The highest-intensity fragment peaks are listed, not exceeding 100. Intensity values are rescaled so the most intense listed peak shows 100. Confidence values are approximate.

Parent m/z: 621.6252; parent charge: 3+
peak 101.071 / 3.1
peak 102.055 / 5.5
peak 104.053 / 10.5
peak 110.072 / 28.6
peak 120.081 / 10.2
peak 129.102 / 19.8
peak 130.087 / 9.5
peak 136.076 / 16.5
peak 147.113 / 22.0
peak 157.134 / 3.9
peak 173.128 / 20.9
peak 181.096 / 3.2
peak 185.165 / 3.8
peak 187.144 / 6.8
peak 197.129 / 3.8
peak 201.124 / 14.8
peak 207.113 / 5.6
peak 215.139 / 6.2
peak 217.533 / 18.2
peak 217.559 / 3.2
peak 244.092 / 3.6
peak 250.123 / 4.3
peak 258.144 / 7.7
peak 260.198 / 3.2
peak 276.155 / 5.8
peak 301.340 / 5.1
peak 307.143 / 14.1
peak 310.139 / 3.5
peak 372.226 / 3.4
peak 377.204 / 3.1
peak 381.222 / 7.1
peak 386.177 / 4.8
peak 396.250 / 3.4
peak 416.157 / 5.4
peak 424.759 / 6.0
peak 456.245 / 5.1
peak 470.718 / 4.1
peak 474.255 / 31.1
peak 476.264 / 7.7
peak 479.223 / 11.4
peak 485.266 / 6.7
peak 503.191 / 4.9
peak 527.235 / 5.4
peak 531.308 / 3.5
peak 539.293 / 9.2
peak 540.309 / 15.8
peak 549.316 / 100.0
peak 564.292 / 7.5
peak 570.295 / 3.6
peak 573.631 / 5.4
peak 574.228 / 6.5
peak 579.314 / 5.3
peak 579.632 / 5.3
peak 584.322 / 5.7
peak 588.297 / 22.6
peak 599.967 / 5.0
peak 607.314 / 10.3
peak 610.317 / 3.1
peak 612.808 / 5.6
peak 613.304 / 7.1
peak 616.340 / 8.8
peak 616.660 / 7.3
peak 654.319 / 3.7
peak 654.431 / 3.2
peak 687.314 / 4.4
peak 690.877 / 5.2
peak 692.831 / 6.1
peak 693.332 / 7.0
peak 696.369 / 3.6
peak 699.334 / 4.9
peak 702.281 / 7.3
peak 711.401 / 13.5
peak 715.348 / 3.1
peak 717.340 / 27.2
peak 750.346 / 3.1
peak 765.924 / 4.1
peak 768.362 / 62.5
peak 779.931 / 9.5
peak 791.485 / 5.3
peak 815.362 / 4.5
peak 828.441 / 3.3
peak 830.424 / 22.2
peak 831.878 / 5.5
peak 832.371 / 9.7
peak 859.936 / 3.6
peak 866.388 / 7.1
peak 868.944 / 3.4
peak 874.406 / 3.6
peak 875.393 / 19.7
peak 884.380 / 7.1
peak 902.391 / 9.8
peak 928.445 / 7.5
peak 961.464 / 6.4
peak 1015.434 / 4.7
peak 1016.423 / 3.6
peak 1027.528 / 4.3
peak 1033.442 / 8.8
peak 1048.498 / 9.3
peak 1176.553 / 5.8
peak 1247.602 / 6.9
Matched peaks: y1 +K at 147.113, y2 +E at 276.155, y3 +T at 377.204, y4 +P at 474.255, y5 +N at 588.297, y6 +E at 717.340, y7 +I at 830.424, y8 +M at 961.464, y9 +S at 1048.498, y10 +Q at 1176.553, y11 +A at 1247.602, y12++ +H at 692.831, y13++ +D at 750.346, y14++ +Y at 831.878, y15++ +S at 875.393, b2 +LS at 201.124, b6 at 687.314, b7 +Q at 815.362, b8 +S at 902.391, b9 +M at 1033.442, y1-H2O at 129.102, y1-NH3 at 130.087, y2-H2O at 258.144, y4-H2O at 456.245, y5-H2O at 570.295, y6-H2O at 699.334, y15-H2O++ at 866.388, b8-H2O at 884.380, b9-H2O at 1015.434, b9-NH3 at 1016.423, a2 at 173.128, a8 at 874.406, internal EN at 244.092, internal YDH at 416.157, internal SYDH at 503.191, immonium Q at 101.071, immonium E at 102.055, immonium M at 104.053, immonium H at 110.072, immonium Y at 136.076, y12++ isotope at 693.332
Peptide candidates:
#1 LSYDHAQSMIENPTEK, probability 99%
PTMs: none
Precursor error: +1.1 ppm
Explained intensity: 45%
Bonds covered: 15 of 15
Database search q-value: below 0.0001
Precursor neutral mass: 1861.854 Da
Residues the ladder does not order: none
Likely interfering peptide: GGDRVPADLRIISAHGCK, charge 3, m/z 622.33; its peaks: y2 at 250.123, y3 at 307.143, b4 at 386.177, b8 at 768.362, y8 at 828.441

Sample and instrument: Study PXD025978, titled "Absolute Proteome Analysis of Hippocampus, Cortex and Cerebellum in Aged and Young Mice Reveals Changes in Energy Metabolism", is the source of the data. Sample species: Mus musculus. The sample: strain: C57BL/10J; extract: SDS lysate, MED FASP LysC and trypsin digest. The sample was digested using trypsin. Run on Q Exactive HF, fragmented with HCD.